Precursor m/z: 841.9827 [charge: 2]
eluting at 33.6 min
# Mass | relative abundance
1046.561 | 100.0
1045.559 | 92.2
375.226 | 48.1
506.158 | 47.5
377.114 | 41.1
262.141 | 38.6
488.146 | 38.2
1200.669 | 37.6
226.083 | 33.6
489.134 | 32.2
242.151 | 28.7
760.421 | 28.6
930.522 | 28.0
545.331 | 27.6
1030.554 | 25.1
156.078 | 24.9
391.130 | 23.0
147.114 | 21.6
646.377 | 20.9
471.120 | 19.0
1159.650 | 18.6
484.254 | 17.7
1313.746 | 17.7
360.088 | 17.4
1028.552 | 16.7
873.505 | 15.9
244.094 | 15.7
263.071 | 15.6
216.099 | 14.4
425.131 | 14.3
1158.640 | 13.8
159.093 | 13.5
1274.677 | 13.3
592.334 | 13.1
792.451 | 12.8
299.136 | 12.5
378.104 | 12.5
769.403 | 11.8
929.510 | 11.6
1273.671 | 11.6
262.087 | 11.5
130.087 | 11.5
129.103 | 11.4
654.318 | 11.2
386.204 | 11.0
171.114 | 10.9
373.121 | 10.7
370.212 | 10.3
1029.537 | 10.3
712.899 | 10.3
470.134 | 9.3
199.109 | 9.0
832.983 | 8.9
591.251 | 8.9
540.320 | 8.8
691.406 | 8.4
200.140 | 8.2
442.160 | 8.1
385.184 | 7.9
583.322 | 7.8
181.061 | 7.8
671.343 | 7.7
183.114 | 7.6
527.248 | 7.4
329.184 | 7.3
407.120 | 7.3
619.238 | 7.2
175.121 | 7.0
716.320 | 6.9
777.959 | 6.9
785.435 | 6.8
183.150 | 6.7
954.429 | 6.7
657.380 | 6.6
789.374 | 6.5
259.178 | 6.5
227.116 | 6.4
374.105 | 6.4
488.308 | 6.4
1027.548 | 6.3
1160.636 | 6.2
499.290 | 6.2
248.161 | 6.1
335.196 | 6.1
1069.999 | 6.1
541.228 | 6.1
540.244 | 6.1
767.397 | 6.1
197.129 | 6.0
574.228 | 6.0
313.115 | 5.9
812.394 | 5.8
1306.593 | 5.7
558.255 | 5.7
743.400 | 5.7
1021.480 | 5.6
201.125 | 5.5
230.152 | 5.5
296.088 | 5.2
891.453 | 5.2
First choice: GAIQLGITHTVGSLSTK
Estimated probability: 99%
PTMs: none | Calculated monoisotopic mass: 1681.9363 Da | Explained intensity: 21% | Backbone bonds with an ion: 13 of 16
Fragment annotation: {"y12": 1200.669, "b3": 242.151, "b16-NH3^2": 760.421, "y10": 1030.554, "y1": 147.114, "y13": 1313.746, "b9-H2O": 873.505, "y6": 592.334, "y8": 792.451, "y9": 929.510, "y1-NH3": 130.087, "y1-H2O": 129.103, "b4": 370.212, "y14-NH3^2": 712.899, "precursor-H2O^2": 832.983, "b6": 540.320, "y7": 691.406, "y15^2": 777.959, "y13^2": 657.380, "y2": 248.161, "y3": 335.196, "y2-H2O": 230.152}

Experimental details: Proteins were cut into peptides with trypsin. Data acquired on Q Exactive.